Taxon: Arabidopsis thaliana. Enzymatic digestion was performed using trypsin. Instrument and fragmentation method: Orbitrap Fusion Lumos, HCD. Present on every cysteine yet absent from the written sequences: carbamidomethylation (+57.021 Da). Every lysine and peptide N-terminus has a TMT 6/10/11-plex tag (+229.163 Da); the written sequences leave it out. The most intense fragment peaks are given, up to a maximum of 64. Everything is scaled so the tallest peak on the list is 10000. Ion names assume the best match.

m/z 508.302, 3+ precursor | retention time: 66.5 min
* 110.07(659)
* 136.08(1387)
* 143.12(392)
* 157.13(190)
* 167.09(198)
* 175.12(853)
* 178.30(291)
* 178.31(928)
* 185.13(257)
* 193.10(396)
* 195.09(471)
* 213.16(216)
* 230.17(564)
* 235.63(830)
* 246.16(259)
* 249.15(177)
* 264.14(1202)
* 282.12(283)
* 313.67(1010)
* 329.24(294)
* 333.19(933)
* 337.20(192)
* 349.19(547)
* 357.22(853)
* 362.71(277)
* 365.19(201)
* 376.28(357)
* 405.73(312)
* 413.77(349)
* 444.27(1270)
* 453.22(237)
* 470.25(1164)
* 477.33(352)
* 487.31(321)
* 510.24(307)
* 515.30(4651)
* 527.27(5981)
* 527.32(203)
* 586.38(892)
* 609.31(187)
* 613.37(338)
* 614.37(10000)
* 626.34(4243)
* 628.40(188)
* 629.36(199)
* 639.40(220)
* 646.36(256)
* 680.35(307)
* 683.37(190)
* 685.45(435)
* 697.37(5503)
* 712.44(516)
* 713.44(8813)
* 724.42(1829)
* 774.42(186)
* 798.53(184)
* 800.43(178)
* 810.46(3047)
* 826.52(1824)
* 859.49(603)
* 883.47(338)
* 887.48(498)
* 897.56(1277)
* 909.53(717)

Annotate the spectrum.
175.12 y1; 246.16 y2; 333.19 y3; 470.25 y4; 235.63 y4(2+); 527.27 y5; 264.14 y5(2+); 626.34 y6; 313.67 y6(2+); 697.37 y7; 349.19 y7(2+); 810.46 y8; 405.73 y8(2+); 909.53 y9; 329.24 b1; 444.27 b2; 515.30 b3; 614.37 b4; 713.44 b5; 826.52 b6; 897.56 b7; 453.22 y4-NH3; 510.24 y5-NH3; 609.31 y6-NH3; 680.35 y7-NH3; 487.31 a3; 586.38 a4; 685.45 a5; 798.53 a6; 157.13 int(LA-CO); 167.09 int(GH-CO); 185.13 int(LA); 195.09 int(GH); 213.16 int(VL); 282.12 int(GHS); 365.19 int(AVGH); 110.07 immonium H; 230.17 cleaved tag

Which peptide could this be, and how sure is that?
VDAVVLAVGHSAR - 0.99

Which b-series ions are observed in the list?
b1, b2, b3, b4, b5, b6 and b7.

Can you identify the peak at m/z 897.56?
m/z 897.56 is identified as b7, representing the first 7 residues (VDAVVLA), charge 1+.

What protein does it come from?
(thale cress) hypothetical protein (AT9943_LOCUS17149, A0A7G2F241), residues 707 to 719 (other genes whose proteins hold it: 8).

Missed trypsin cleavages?
Missed sites: 0.